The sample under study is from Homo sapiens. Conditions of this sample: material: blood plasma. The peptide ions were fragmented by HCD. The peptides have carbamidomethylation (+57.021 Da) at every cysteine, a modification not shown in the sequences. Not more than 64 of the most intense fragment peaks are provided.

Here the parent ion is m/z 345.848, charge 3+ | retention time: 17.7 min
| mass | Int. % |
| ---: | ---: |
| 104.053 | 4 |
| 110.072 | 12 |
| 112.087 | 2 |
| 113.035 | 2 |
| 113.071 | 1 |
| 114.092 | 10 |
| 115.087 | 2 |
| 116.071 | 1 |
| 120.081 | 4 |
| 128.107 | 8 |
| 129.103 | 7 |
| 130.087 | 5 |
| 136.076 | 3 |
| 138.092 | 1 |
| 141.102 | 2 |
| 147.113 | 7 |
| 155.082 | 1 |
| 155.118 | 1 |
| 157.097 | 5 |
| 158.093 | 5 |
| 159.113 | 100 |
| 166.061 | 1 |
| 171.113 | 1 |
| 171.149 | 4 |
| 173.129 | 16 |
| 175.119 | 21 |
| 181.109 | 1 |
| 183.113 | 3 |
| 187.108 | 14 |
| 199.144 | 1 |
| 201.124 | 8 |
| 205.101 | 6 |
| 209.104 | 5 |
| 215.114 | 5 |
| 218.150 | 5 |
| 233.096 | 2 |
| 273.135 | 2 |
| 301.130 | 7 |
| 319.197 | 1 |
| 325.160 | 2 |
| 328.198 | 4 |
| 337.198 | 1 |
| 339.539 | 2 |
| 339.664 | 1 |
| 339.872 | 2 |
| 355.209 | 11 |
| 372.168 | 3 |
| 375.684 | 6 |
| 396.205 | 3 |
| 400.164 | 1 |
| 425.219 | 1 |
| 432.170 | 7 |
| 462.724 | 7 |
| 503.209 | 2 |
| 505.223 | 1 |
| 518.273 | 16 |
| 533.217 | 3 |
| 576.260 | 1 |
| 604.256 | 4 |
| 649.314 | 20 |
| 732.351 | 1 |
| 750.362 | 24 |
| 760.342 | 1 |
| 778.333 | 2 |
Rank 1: SVVTMYHAK
Chance of being right: 0.99
Mods: none
Elemental formula: C46H74N12O13S
Explained intensity: 70%
Backbone bonds with an ion: 6 of 8
Protein match: Complement C3 (C3, P01024)
Protein positions: 1343-1351
Taxon: Homo sapiens
Precursor neutral mass: 1034.522 Da
Residues whose order the peaks leave open: S1-V2, M5-Y6
Assignments: 104.05 immonium M, 110.07 immonium H, 129.10 y1-H2O, 130.09 y1-NH3, 136.08 immonium Y, 147.11 y1, 159.11 a2, 171.15 internal VV-CO, 181.11 internal HA-CO, 187.11 b2, 199.14 internal VV, 201.12 y2-NH3, 205.10 internal TM-CO, 209.10 internal HA, 218.15 y2, 233.10 internal TM, 273.14 internal YH-CO, 301.13 internal YH, 325.16 y5^2, 337.20 y3-H2O, 355.21 y3, 372.17 internal YHA, 375.68 y6^2, 425.22 y7^2, 432.17 internal MYH, 503.21 internal MYHA, 518.27 parent^2, 533.22 internal TMYH, 649.31 y5, 732.35 y6-H2O, 750.36 y6